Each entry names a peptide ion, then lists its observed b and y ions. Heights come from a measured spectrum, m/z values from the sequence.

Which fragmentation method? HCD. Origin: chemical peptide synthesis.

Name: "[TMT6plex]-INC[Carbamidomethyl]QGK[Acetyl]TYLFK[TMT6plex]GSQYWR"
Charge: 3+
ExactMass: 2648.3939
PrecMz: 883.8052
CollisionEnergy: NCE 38
x: [175.119, 343.254, 361.198, 457.297, 486.760, 524.262, 537.284, 617.328, 650.854, 652.320, 707.396, 739.352, 745.386, 788.927, 796.374, 802.408, 839.451, 927.521, 953.015, 972.513, 999.548, 1073.561, 1153.632, 1238.148, 1300.700]
I: [100, 99, 21, 51, 8, 24, 15, 28, 9, 9, 8, 11, 36, 16, 59, 38, 22, 15, 11, 28, 8, 26, 16, 21, 15]
label: ["y1", "b1", "y2", "b2", "b6++", "y3", "b7++", "b3", "y8++", "y4", "y9++", "y5", "b4", "y10++", "y6", "b5", "y11++", "b11++", "y13++", "b6", "b13++", "b7", "y7", "b16++", "y8"]

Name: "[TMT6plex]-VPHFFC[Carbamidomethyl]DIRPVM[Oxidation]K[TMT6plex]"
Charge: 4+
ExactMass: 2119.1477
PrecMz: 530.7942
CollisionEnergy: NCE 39
x: [282.179, 329.239, 355.713, 360.220, 376.276, 421.897, 426.291, 429.247, 438.270, 467.915, 494.812, 509.263, 523.311, 552.326, 563.350, 565.628, 566.776, 623.318, 632.341, 705.875, 710.419, 719.432, 779.410]
I: [83, 100, 24, 3, 10, 1, 41, 8, 2, 2, 35, 3, 3, 9, 72, 2, 25, 2, 28, 28, 3, 5, 10]
label: ["b3++", "b1", "b4++", "y4++", "y1", "y8+++", "b2", "b5++", "y5++", "b9+++", "y6++", "b6++", "y2", "y7++", "b3", "y11+++", "b7++", "b8++", "y8++", "y9++", "b4", "y4", "y10++"]

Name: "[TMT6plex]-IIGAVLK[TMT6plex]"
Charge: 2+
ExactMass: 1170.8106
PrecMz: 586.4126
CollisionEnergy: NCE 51
x: [343.254, 376.276, 456.338, 489.360, 513.360, 584.397, 588.428, 659.465, 683.465, 716.487, 796.549, 829.571]
I: [100, 52, 28, 33, 61, 48, 9, 3, 11, 10, 1, 6]
label: ["b1", "y1", "b2", "y2", "b3", "b4", "y3", "y4", "b5", "y5", "b6", "y6"]

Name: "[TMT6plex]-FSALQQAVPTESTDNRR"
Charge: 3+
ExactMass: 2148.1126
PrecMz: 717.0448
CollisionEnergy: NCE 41
x: [175.119, 223.135, 331.220, 374.688, 377.239, 439.210, 445.263, 464.271, 489.734, 535.308, 538.260, 587.794, 648.392, 776.450, 904.509, 975.546, 1074.615, 1075.513]
I: [31, 15, 3, 5, 11, 1, 9, 19, 2, 100, 12, 1, 76, 46, 17, 9, 1, 3]
label: ["y1", "y3++", "y2", "y6++", "b1", "y7++", "y3", "b2", "y8++", "b3", "y9++", "y10++", "b4", "b5", "b6", "b7", "b8", "y9"]

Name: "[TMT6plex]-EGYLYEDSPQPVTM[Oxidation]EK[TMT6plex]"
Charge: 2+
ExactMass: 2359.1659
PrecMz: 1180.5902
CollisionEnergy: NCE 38
x: [359.213, 376.276, 416.234, 505.318, 579.298, 652.354, 692.382, 753.401, 855.445, 949.523, 984.488, 1099.515, 1174.634, 1186.547, 1261.666, 1283.599, 1411.658, 1607.779]
I: [41, 58, 41, 29, 100, 6, 78, 10, 37, 14, 26, 76, 4, 26, 4, 2, 12, 2]
label: ["b1", "y1", "b2", "y2", "b3", "y3", "b4", "y4", "b5", "y6", "b6", "b7", "y8", "b8", "y9", "b9", "b10", "b12"]

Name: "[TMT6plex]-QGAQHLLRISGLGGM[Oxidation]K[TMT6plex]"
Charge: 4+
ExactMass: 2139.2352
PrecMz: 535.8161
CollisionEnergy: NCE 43
x: [262.159, 290.670, 358.229, 376.206, 376.276, 378.563, 415.250, 416.258, 432.748, 445.268, 464.275, 486.287, 489.290, 520.977, 523.311, 567.341, 580.333, 614.346, 623.883, 637.354, 638.884, 667.399, 695.426, 695.909, 751.405, 752.451, 780.962, 809.473, 864.489, 977.573]
I: [9, 3, 21, 33, 100, 9, 42, 7, 19, 5, 6, 58, 9, 3, 6, 16, 4, 77, 3, 8, 5, 13, 8, 57, 8, 6, 8, 8, 2, 3]
label: ["y2++", "y3++", "b1", "b5++", "y1", "b8+++", "b2", "b9+++", "b6++", "b10+++", "b11+++", "b3", "b7++", "b13+++", "y2", "b8++", "y3", "b4", "b9++", "y4", "y10++", "b10++", "y11++", "b11++", "b5", "b12++", "b13++", "b14++", "b6", "b7"]

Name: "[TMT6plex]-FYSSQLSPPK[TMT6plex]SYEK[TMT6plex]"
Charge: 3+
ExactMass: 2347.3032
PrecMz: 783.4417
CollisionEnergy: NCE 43
x: [376.276, 377.239, 505.318, 540.302, 556.839, 605.366, 627.334, 653.892, 668.382, 697.408, 714.366, 755.414, 797.456, 842.425, 861.496, 955.509, 1042.541, 1209.724, 1306.777]
I: [55, 100, 18, 46, 3, 26, 46, 31, 18, 8, 35, 32, 3, 58, 3, 17, 13, 11, 9]
label: ["y1", "b1", "y2", "b2", "y5++", "y6++", "b3", "y7++", "y3", "y8++", "b4", "y4", "b10++", "b5", "y11++", "b6", "b7", "y6", "y7"]

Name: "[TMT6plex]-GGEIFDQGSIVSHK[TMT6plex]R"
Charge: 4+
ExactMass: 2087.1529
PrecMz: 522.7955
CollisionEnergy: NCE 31
x: [175.119, 344.213, 378.738, 428.272, 473.256, 484.814, 528.330, 556.841, 586.340, 601.330, 620.870, 638.688, 678.383, 733.408, 751.917, 848.435]
I: [24, 3, 7, 17, 53, 12, 19, 82, 100, 20, 35, 4, 39, 13, 10, 6]
label: ["y1", "b2", "y4++", "y5++", "b3", "y6++", "y7++", "y8++", "b4", "y14+++", "y9++", "b14+++", "y10++", "b5", "y11++", "b6"]

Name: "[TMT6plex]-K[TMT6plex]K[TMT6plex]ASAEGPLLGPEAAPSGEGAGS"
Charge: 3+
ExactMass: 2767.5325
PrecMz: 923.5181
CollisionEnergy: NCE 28
x: [163.071, 291.130, 420.173, 477.194, 587.400, 651.921, 661.279, 680.432, 728.958, 732.316, 785.500, 803.353, 842.042, 870.553, 983.601, 1019.119, 1029.448, 1054.638, 1086.470, 1146.680, 1175.191, 1239.712, 1268.223, 1302.835]
I: [3, 3, 2, 5, 1, 6, 57, 9, 2, 9, 22, 1, 47, 26, 17, 37, 2, 100, 3, 4, 2, 4, 1, 1]
label: ["y2", "y4", "y5", "y6", "b5++", "b6++", "y8", "b7++", "b8++", "y9", "b9++", "y10", "b10++", "b11++", "b13++", "b14++", "y12", "b15++", "y13", "b17++", "b18++", "b19++", "b20++", "b6"]

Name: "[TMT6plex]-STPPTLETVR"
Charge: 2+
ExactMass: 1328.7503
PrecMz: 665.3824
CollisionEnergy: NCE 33
x: [175.119, 274.187, 317.202, 375.235, 418.250, 456.761, 507.285, 713.403, 718.409, 815.462, 826.487, 912.515, 955.530, 1013.563, 1056.578, 1155.646]
I: [47, 3, 39, 38, 67, 13, 2, 25, 3, 15, 15, 100, 32, 32, 17, 14]
label: ["y1", "y2", "b1", "y3", "b2", "y8++", "y9++", "b5", "y6", "y7", "b6", "y8", "b7", "y9", "b8", "b9"]

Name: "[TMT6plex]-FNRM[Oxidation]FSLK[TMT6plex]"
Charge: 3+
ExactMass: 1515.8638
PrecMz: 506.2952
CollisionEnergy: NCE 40
x: [288.700, 324.195, 376.276, 377.239, 489.360, 491.282, 571.305, 576.392, 647.383, 723.460, 941.486, 1140.640]
I: [1, 38, 100, 34, 66, 27, 2, 73, 4, 38, 2, 32]
label: ["y3++", "b3++", "y1", "b1", "y2", "b2", "b7++", "y3", "b3", "y4", "b5", "y7"]

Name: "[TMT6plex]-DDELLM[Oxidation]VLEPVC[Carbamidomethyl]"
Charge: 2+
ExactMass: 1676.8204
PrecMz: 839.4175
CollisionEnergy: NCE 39
x: [179.048, 278.117, 345.197, 375.170, 460.224, 589.267, 702.351, 815.435, 962.470, 1061.539, 1174.623, 1303.665]
I: [100, 35, 11, 78, 31, 50, 87, 95, 64, 21, 11, 6]
label: ["y1", "y2", "b1", "y3", "b2", "b3", "b4", "b5", "b6", "b7", "b8", "b9"]

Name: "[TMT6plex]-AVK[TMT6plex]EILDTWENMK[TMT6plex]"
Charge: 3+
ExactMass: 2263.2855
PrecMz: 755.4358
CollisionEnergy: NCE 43
x: [301.207, 376.276, 379.270, 400.276, 443.792, 500.334, 507.316, 556.876, 614.389, 621.359, 664.913, 750.402, 757.534, 757.953, 822.474, 879.496, 886.576, 933.016, 936.481, 999.660, 1037.529, 1112.744, 1152.556, 1227.771, 1265.640, 1328.819]
I: [31, 56, 10, 17, 85, 38, 23, 13, 100, 33, 15, 24, 4, 2, 8, 3, 10, 1, 9, 5, 13, 1, 5, 7, 3, 1]
label: ["b1", "y1", "b3++", "b2", "b4++", "b5++", "y2", "b6++", "b7++", "y3", "b8++", "y4", "b3", "b9++", "b10++", "b11++", "b4", "y11++", "y5", "b5", "y6", "b6", "y7", "b7", "y8", "b8"]

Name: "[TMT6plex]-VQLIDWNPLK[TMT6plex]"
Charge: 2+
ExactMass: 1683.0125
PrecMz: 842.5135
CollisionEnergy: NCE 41
x: [329.239, 376.276, 457.297, 489.360, 570.381, 586.413, 683.465, 700.456, 798.492, 886.535, 984.572, 1001.562, 1098.615, 1114.646, 1195.667, 1227.730, 1355.788]
I: [61, 66, 100, 10, 59, 100, 26, 22, 81, 15, 11, 9, 17, 4, 1, 2, 1]
label: ["b1", "y1", "b2", "y2", "b3", "y3", "b4", "y4", "b5", "y5", "b6", "y6", "b7", "y7", "b8", "y8", "y9"]